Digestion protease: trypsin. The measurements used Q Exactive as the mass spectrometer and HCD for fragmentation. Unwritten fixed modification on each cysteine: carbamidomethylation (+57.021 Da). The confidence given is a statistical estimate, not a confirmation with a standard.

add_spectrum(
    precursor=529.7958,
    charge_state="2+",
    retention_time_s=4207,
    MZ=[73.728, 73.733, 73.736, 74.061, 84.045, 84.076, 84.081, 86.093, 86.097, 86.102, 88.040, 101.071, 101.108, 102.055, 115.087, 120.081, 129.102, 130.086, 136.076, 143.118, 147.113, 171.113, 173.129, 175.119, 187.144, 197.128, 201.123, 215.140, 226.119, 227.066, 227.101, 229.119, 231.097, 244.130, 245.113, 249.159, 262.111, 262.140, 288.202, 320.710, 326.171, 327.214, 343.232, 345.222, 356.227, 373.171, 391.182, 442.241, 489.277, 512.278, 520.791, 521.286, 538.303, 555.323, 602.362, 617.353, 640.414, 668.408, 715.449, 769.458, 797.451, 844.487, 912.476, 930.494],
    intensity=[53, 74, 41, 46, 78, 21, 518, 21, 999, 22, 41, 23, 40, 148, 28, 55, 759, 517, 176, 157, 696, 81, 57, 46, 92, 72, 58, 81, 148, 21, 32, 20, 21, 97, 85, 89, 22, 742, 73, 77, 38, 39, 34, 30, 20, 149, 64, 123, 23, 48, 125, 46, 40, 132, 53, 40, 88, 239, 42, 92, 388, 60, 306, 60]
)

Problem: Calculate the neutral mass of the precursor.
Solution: Multiplying (m/z − 1.00728) by 2 gives a neutral mass of 1057.577 Da.

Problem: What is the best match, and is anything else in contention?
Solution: GLRDLLEDK
How sure: secure
Other candidates: none in contention

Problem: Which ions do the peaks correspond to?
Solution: 84.045 imm. E-H2O; 84.081 imm. K-NH3; 86.097 imm. L/I; 88.040 imm. D; 101.108 imm. K; 102.055 imm. E; 129.102 y1-H2O; 130.086 y1-NH3; 143.118 a2; 147.113 y1; 171.113 b2; 201.123 int(DL-CO); 229.119 int(DL); 244.130 y2-H2O; 245.113 y2-NH3; 262.140 y2; 327.214 b3; 373.171 y3-H2O; 391.182 y3; 442.241 b4; 520.791 prec-H2O++; 521.286 prec-NH3++; 538.303 b5-NH3; 555.323 b5; 617.353 y5; 640.414 a6; 668.408 b6; 769.458 a7; 797.451 b7; 912.476 b8